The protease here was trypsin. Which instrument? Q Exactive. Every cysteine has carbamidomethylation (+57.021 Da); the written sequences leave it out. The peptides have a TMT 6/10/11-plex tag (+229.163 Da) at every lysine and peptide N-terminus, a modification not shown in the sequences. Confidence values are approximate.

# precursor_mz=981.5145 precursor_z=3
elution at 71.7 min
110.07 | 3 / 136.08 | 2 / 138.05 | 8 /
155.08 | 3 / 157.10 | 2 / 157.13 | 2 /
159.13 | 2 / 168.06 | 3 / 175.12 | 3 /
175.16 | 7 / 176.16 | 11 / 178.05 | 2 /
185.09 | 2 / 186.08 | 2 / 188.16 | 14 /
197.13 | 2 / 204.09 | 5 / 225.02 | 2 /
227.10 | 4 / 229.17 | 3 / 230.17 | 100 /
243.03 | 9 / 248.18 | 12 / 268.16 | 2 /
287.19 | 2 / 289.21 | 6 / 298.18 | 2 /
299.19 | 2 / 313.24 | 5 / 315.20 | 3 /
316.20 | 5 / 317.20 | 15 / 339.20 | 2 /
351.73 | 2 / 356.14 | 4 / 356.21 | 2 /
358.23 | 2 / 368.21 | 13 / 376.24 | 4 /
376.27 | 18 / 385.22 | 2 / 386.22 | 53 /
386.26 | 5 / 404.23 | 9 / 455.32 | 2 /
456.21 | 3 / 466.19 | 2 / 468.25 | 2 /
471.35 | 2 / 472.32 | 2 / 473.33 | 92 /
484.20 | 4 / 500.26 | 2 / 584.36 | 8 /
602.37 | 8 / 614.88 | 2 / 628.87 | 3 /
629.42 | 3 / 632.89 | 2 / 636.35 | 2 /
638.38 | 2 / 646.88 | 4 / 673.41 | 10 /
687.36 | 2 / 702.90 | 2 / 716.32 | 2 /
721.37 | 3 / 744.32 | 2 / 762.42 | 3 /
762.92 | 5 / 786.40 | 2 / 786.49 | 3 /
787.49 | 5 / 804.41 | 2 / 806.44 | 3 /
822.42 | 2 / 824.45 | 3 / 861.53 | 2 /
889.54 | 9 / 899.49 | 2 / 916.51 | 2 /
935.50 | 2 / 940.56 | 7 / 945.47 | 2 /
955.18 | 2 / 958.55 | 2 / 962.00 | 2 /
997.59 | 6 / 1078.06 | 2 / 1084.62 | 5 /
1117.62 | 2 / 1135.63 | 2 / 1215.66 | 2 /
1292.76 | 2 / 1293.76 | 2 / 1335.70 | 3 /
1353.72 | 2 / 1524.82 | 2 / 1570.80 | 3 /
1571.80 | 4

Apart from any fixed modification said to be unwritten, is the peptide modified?
Yes, phosphorylation on S13.

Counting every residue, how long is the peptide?
Residues: 21.

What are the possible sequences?
SSPYGTLKPEEMS(ph)GPGLAEPK (prob. 0.95)

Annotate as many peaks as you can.
376.27: y1; 473.33: y2; 602.37: y3; 673.41: y4; 786.49: y5; 940.56: y7; 997.59: y8; 317.20: b1; 404.23: b2; 721.37: b5; 822.42: b6; 935.50: b7; 1292.76: b8; 646.88: b8^2; 824.45: b11^2; 455.32: y2-H2O; 584.36: y3-H2O; 386.22: b2-H2O; 804.41: b6-H2O; 289.21: a1; 376.24: a2; 155.08: int(GP); 157.10: int(SP-CO); 185.09: int(SP); 227.10: int(PE); 268.16: int(PGL); 339.20: int(PGLA); 356.14: int(PEE); 468.25: int(PGLAE); 471.35: int(LK); 629.42: int(GTLK); 889.54: int(PYGTLK); 136.08: imm Y; 230.17: intact tag; 1293.76: b8 M+1

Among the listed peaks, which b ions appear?
b1, b2, b5, b6, b7, b8 and b11.

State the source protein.
Protein PRRC2B (PRRC2B, Q5JSZ5), residues 1690 to 1710.

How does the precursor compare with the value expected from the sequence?
The calculated m/z equals 981.5112; accordingly, the error equals +3.4 ppm.